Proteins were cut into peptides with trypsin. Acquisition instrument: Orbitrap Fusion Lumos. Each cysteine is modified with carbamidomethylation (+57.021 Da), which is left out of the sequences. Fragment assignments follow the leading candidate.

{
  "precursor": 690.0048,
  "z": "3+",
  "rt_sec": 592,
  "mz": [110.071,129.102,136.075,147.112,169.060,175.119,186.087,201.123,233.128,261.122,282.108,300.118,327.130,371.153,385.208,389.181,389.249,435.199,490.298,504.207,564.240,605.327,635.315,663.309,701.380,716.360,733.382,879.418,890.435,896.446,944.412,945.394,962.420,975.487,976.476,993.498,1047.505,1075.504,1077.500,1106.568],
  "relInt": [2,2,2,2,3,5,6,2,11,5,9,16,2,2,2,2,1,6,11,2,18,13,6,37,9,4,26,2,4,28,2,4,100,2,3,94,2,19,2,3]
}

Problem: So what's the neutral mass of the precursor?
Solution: The neutral mass is 2066.993 Da, from (m/z − 1.00728) × 3.

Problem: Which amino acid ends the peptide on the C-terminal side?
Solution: Arginine, R.

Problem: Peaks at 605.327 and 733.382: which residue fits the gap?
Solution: The spacing of 128.055 matches glutamine (Q), whose residue mass is 128.059.

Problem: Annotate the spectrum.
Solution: y1 175.119; y3 389.249; y4 490.298; y5 605.327; y6 733.382; y7 896.446; y8 993.498; b3 435.199; b4 564.240; b5 663.309; b8 962.420; b9 1075.504; y6-NH3 716.360; y7-NH3 879.418; y8-H2O 975.487; y8-NH3 976.476; b8-H2O 944.412; b8-NH3 945.394; a5 635.315; a9 1047.505; int PY-CO 233.128; int PY 261.122; int PSD-H2O 282.108; int PSD 300.118; int PYQ 389.181; int PYQD 504.207; immonium Y 136.075

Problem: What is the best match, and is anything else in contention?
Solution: RYDEVPSDLPYQDTTIR
Confidence in the match: near certain
Runners-up: none